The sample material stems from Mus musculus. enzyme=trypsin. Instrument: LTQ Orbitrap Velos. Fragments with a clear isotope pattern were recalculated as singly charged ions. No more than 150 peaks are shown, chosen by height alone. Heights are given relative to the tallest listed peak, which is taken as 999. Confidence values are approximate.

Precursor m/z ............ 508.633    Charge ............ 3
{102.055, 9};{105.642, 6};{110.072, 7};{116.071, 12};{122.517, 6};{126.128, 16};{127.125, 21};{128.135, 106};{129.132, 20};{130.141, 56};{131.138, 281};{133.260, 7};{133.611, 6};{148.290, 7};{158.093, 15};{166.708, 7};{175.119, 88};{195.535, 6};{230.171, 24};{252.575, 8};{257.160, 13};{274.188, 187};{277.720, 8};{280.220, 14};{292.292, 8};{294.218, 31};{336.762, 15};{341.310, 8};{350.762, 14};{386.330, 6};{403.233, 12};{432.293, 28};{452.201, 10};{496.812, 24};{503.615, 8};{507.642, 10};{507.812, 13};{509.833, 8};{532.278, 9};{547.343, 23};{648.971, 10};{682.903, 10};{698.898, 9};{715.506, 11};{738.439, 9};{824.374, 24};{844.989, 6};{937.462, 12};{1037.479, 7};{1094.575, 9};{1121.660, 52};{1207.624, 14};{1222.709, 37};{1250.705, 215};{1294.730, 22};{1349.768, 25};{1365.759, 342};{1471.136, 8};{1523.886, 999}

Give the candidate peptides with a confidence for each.
* (+229.16)-K(+229.16)IYEEEVR, confident

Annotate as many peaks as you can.
175.119 (y1) | 274.188 (y2) | 403.233 (y3) | 532.278 (y4) | 824.374 (y6) | 937.462 (y7) | 294.218 (b1++) | 350.762 (b2++) | 432.293 (b3++) | 496.812 (b4++) | 1121.660 (b5) | 1250.705 (b6) | 1349.768 (b7) | 158.093 (y1-NH3) | 257.160 (y2-NH3) | 1222.709 (a6) | 1523.886 (parent) | 102.055 (imm(E)) | 230.171 (whole tag) | 126.128 (tag reporter) | 127.125 (tag reporter) | 128.135 (tag reporter) | 129.132 (tag reporter) | 130.141 (tag reporter) | 131.138 (tag reporter)

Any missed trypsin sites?
1 in total, after K1.

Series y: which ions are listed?
y1, y2, y3, y4, y6 and y7.

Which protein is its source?
Glial fibrillary acidic protein (Gfap, P03995), residues 199 to 206.

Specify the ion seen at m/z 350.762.
At m/z 350.762 the ion is b2++, which denotes the first 2 residues (KI), charge 2+.